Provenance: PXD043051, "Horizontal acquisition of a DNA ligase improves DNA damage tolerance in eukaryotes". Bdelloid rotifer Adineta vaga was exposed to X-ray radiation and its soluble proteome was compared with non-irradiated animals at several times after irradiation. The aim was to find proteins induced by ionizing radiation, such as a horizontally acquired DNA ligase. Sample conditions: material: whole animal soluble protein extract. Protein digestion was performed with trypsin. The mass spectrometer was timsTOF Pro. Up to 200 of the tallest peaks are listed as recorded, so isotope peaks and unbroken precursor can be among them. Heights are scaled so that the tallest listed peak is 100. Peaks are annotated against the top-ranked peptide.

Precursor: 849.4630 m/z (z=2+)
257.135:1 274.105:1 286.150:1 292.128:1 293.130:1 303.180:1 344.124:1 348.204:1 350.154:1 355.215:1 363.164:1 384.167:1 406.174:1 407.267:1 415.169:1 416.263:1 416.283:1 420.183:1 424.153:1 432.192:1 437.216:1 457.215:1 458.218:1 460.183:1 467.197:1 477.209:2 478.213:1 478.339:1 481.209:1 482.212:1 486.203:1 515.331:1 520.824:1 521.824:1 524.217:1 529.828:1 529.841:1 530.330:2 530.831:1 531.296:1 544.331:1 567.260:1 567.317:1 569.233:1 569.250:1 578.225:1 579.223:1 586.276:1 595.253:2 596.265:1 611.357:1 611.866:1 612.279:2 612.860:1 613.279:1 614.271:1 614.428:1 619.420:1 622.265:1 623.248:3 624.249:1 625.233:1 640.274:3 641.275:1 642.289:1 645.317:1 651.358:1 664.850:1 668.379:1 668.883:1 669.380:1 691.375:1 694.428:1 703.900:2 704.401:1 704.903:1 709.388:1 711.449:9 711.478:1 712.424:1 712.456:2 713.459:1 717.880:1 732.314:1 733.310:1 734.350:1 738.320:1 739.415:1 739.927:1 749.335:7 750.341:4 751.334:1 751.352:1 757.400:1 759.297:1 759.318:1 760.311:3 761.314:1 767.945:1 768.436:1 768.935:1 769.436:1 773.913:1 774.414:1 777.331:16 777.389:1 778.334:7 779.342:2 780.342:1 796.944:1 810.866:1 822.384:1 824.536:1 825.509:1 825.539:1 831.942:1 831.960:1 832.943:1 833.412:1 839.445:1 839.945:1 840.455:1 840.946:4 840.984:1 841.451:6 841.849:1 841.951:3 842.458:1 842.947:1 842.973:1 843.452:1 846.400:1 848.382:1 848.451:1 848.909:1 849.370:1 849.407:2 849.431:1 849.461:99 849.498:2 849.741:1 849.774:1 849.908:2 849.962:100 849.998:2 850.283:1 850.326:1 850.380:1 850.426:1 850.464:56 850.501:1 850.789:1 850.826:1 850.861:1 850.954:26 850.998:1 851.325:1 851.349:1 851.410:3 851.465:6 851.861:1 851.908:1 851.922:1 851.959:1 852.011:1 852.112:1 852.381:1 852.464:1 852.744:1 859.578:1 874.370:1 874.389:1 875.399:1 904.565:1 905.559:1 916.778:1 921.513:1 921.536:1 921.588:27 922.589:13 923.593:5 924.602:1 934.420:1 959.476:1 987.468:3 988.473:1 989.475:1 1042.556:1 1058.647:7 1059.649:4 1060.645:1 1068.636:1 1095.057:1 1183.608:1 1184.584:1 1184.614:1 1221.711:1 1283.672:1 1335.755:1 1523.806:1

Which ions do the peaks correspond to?
849.461: parent^2 | 921.588: y8 | 777.331: b7 | 922.589: y8 isotope | 711.449: y6 | 1058.647: y9 | 778.334: b7 isotope | 749.335: a7 | 841.451: parent-17^2 isotope | 923.593: y8 2nd isotope | 750.341: a7 isotope | 840.946: parent-17^2 | 1059.649: y9 isotope | 640.274: b6 | 623.248: b6-17 | 760.311: b7-17 | 987.468: b9 | 841.951: parent-17^2 2nd isotope | 712.456: y6 isotope | 779.342: b7 2nd isotope | 703.900: y12^2 | 477.209: b5 | 612.279: a6 | 460.183: b5-17 | 840.455: parent-18^2 | 641.275: b6 isotope | 704.401: y12^2 isotope | 739.415: y13^2 | 824.536: y7 | 668.379: y11^2 | 416.263: y3 | 624.249: b6-17 isotope | 515.331: y4 | 842.458: parent-17^2 3rd isotope | 988.473: b9 isotope | 668.883: y11^2 isotope | 713.459: y6 2nd isotope | 924.602: y8 3rd isotope | 669.380: y11^2 2nd isotope | 611.357: y10^2 | 761.314: b7-17 isotope | 529.828: y9^2 | 825.539: y7 isotope | 363.164: b4 | 780.342: b7 3rd isotope | 704.903: y12^2 2nd isotope | 694.428: y6-17 | 303.180: y2 | 759.318: b7-18 | 622.265: b6-18 | 904.565: y8-17 | 1523.806: b14 | 959.476: a9 | 292.128: b3 | 613.279: a6 isotope | 1335.755: y11 | 286.150: y2-17 | 1221.711: y10 | 1060.645: y9 2nd isotope | 989.475: b9 2nd isotope | 874.389: b8 | 875.399: b8 isotope | 619.420: int(PLPVVI) | 478.213: b5 isotope | 407.267: int(PLPV) | 348.204: int(HPL)

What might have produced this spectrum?
  YGAANYHPLPVVIQR (prob. 0.99)

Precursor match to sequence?
Calculation gives m/z 849.4597, hence an error of +3.8 ppm.